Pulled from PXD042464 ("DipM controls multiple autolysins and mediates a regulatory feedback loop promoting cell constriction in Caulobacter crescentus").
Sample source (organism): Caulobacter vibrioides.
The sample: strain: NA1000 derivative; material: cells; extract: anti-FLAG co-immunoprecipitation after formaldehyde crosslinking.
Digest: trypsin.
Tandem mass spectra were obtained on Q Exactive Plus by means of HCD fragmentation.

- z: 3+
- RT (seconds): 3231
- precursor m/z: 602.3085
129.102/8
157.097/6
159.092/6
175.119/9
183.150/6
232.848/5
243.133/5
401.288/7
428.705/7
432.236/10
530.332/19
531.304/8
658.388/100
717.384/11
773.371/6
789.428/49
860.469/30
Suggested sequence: VGATELSDTAAMGAEILR
Match probability: 90%
Modified residues: none
Elemental formula: C75H129N21O28S
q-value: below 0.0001
Source protein: Polar localization protein TipN (tipN, A0A0H3C899)
Residues: 433-450
Neutral mass: 1803.904 Da
What each peak is: a2+ (129.102); b2+ (157.097); y1+ (175.119); internal-EL (243.133); y3+ (401.288); y4+ (530.332); y6+ (658.388); b8+ (773.371); y7+ (789.428); y8+ (860.469)